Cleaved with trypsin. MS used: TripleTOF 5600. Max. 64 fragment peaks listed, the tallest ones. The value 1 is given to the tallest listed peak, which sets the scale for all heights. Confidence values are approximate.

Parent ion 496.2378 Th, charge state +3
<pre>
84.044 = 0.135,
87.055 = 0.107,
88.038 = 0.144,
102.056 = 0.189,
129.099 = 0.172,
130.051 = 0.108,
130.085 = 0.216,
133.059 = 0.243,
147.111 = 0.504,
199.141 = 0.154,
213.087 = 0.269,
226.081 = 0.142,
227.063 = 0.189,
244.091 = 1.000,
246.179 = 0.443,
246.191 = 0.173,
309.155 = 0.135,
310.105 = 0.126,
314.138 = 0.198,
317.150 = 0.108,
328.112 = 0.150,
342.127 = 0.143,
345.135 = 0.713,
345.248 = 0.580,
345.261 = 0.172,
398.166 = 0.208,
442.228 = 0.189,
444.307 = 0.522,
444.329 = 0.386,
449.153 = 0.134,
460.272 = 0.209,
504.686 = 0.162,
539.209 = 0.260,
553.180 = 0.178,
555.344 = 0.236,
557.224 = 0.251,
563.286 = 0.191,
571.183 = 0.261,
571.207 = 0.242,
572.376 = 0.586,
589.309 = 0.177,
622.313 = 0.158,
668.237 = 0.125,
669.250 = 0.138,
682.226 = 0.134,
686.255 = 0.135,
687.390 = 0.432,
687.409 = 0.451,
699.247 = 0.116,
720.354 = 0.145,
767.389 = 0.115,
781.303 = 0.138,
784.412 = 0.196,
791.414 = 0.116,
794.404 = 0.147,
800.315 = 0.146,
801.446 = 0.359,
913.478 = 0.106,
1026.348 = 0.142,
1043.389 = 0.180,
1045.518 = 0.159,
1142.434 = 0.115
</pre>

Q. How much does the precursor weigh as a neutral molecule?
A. In daltons, 1485.692, from (m/z − 1.00728) × 3.

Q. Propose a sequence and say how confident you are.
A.
1. DQTPDENDQVVVK | confident

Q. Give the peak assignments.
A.
147.111	y1 +K
246.179	y2 +V
345.248	y3 +V
572.376	y5 +QV
687.409	y6 +D
801.446	y7 +N
1045.518	y9 +DE
622.313	y11 2+ +TP
244.091	b2 +DQ
345.135	b3 +T
557.224	b5 +PD
686.255	b6 +E
800.315	b7 +N
1043.389	b9 +DQ
130.085	y1-NH3
555.344	y5-NH3
784.412	y7-NH3
913.478	y8-NH3
226.081	b2-H2O
227.063	b2-NH3
328.112	b3-NH3
539.209	b5-H2O
1026.348	b9-NH3
88.038	a1
317.150	a3
213.087	internal PD
342.127	internal PDE
442.228	internal DQVV
84.044	imm E-H2O
87.055	imm N
102.056	imm E

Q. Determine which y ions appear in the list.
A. y1, y2, y3, y5, y6, y7, y9 and y11.

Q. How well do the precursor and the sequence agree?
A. Theoretical m/z = 496.2388, thus error = -2.1 ppm.

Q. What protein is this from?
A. Insulin-like growth factor 2 mRNA-binding protein 3 (IGF2BP3, O00425), residues 526 to 538.